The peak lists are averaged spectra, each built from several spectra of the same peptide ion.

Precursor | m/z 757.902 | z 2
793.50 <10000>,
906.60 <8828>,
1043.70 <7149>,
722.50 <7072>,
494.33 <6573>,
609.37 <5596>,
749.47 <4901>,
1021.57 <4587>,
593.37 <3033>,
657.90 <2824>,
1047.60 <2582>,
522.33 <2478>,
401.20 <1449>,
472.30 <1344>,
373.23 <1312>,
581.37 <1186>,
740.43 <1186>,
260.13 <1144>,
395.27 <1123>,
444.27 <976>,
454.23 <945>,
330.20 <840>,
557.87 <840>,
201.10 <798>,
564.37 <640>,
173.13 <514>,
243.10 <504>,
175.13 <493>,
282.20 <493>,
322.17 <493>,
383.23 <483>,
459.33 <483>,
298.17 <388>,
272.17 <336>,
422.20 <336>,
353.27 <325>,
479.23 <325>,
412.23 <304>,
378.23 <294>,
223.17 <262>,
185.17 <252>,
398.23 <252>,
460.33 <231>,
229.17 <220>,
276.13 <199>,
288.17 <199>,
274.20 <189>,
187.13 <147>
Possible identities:
* SLEAAHLAIDVGYR, probability 99%
Elemental formula: C67H107N19O21 | Matched intensity: 80% | Bond coverage: 9 of 13
Identified fragments: 175.13 [y1], 395.27 [y3], 494.33 [y4], 793.50 [y7], 906.60 [y8], 1043.70 [y9], 522.33 [y9^2], 557.87 [y10^2], 593.37 [y11^2], 657.90 [y12^2], 201.10 [b2], 330.20 [b3], 401.20 [b4], 472.30 [b5], 1021.57 [b10], 378.23 [y3-NH3], 383.23 [b4-H2O], 173.13 [a2], 373.23 [a4], 444.27 [a5], 581.37 [a6], 609.37 [y5 or b6], 722.50 [y6 or b7]

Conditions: The sample comes from Rattus norvegicus. The technique used to fragment the peptides was CID. Fragment tolerance: 0.5 m/z.